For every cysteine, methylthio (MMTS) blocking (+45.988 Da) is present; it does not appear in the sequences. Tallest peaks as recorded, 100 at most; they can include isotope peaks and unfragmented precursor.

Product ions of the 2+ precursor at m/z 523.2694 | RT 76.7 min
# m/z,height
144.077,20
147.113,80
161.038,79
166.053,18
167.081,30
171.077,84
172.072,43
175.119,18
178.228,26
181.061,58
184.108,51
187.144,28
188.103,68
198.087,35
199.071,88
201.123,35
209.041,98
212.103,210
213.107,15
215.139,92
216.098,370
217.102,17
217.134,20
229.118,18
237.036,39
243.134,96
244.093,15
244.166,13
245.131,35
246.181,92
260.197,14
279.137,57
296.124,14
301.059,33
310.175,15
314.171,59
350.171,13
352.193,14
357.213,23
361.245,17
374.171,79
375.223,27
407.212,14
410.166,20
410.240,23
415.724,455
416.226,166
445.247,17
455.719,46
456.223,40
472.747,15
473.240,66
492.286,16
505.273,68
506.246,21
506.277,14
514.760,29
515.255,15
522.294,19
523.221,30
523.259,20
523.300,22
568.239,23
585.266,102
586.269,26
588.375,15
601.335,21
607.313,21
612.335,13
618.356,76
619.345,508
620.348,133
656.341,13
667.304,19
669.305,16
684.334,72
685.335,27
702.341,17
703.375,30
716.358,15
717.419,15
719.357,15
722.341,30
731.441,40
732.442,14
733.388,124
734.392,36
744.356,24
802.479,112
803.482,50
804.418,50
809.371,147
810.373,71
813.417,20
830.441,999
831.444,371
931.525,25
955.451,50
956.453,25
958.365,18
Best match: TNPNPFEVK (very strong, 99%)
Molecular formula: C47H72N12O15
Theoretical neutral mass: 1044.5240 Da
Explained intensity: 67%
Measured neutral mass: 1044.524 Da
Stretches of unproven order: P5-F6
Annotation:
| m/z | ion |
|---|---|
| 147.113 | y1 |
| 246.181 | y2 |
| 375.223 | y3 |
| 619.345 | y5 |
| 310.175 | y5^2 |
| 733.388 | y6 |
| 830.441 | y7 |
| 415.724 | y7^2 |
| 472.747 | y8^2 |
| 216.098 | b2 |
| 357.213 | y3-H2O |
| 601.335 | y5-H2O |
| 716.358 | y6-NH3 |
| 813.417 | y7-NH3 |
| 407.212 | y7-NH3^2 |
| 198.087 | b2-H2O |
| 199.071 | b2-NH3 |
| 296.124 | b3-NH3 |
| 410.166 | b4-NH3 |
| 188.103 | a2 |
| 514.760 | parent-NH3^2 |
| 184.108 | internal-NP-CO |
| 201.123 | internal-EV-CO |
| 212.103 | internal-NP |
| 229.118 | internal-EV |
| 374.171 | internal-PFE |
| 456.223 | internal-PNPF |
| 473.240 | internal-PFEV |
| 585.266 | internal-PNPFE |
| 684.334 | internal-PNPFEV |
| 213.107 | internal-NP iso1 |
| 217.102 | b2 iso1 |
| 416.226 | y7^2 iso1 |
| 586.269 | internal-PNPFE iso1 |
| 620.348 | y5 iso1 |
| 685.335 | internal-PNPFEV iso1 |
| 734.392 | y6 iso1 |
| 831.444 | y7 iso1 |

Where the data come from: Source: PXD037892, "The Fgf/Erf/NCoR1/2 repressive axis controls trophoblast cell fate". Sample source (organism): Mus musculus. Experimental condition: strain: TSGFP trophoblast stem cell line; material: trophoblast stem cells; genotype: Tbl1x-3xFlag overexpression; treatment: PD0325901; dose: 3 µM; extract: anti-FLAG co-immunoprecipitation of nuclear extract, on-bead digest; method: Orbitrap Fusion Lumos. Proteins were proteolysed with trypsin. Fragmentation = HCD.